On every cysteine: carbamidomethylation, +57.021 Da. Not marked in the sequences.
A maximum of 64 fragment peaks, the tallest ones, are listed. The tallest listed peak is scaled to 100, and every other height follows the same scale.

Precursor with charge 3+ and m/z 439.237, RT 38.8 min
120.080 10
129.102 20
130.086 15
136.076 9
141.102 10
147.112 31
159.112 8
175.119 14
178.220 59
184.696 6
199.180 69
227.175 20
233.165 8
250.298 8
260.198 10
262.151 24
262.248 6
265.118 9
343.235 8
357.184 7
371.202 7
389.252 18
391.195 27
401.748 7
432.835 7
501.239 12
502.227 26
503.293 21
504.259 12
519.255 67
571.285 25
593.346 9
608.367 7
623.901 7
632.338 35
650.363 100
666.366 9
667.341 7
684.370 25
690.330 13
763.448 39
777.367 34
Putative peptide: K[+114.0429]QAEILQESR (very strong)
Modifications: a diglycine remnant of ubiquitin on K1 | Molecular formula: C54H94N18O20 | Matched intensity: 32% | Cleavages seen: 7 of 9 | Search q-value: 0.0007 | Neutral mass: 1314.689 Da | Residues whose order the peaks leave open: K1-Q2, A3-E4
Fragment assignments: 175.119 is y1; 262.151 is y2; 371.202 is b2; 391.195 is y3; 501.239 is y4-H2O; 502.227 is y4-NH3; 519.255 is y4; 571.285 is b4; 632.338 is y5; 666.366 is b5-H2O; 667.341 is b5-NH3; 684.370 is b5

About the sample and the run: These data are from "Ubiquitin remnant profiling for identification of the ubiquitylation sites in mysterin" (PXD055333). The origin of the sample is Homo sapiens. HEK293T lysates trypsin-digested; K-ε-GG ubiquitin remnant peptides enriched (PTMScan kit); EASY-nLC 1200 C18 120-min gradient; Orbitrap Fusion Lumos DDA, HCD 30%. Recorded for this sample: strain: HEK293T; material: cells; genotype: mysterin RZ finger mutant (H4509A) overexpression; extract: K-ε-GG ubiquitin remnant peptide enrichment. The peptides come from proteins digested with trypsin. These are HCD spectra acquired on Orbitrap Fusion Lumos.